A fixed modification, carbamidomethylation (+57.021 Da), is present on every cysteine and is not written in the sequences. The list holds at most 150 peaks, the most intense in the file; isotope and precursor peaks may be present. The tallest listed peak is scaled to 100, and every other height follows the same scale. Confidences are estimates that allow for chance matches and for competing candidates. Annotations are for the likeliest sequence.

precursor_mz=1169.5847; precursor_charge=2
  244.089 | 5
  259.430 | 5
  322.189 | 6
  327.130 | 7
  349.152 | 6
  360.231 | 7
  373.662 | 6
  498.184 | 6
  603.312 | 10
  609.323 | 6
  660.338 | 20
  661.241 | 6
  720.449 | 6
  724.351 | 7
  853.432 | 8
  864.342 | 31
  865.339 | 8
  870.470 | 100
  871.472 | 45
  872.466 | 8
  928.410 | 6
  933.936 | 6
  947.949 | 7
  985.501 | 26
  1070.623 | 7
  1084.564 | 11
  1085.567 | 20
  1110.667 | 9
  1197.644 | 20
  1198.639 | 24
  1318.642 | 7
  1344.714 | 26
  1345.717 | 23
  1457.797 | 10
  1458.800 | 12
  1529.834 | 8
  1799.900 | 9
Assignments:
- b2, 244.09
- b3-H2O, 327.13
- YNA internal, 349.15
- FLV internal, 360.23
- y5, 603.31
- y6, 660.34
- y8-NH3, 853.43
- b8-NH3, 864.34
- b8-NH3 13C, 865.34
- y8, 870.47
- y8 13C, 871.47
- y9, 985.50
- y10, 1084.56
- y11, 1197.64
- y11 13C, 1198.64
- y12, 1344.71
- y12 13C, 1345.72
- y13, 1457.80
- y13 13C, 1458.80
Proposed peptide: QDTSTYNALFLVDPLGNNLDK - 0.90
Elemental formula: C103H160N26O36
Calculated mass: 2337.1489 Da
Explained intensity: 74%
Cleavages seen: 9 of 20
Protein: Apolipoprotein N-acyltransferase (lnt, P61032)
Protein positions: 340-360
Precursor neutral mass: 2337.155 Da
Order not fixed by the main ion series: Q1-D2, T3-A8, P14-L15, N17-K21

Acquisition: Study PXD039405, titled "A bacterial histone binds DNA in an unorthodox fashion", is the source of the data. Sample details: organism: Bdellovibrio bacteriovorus; material: cells; extract: whole cell extract; method: Q Exactive, HCD, 120 min gradient. Digested with trypsin. For these spectra the fragmentation method was HCD.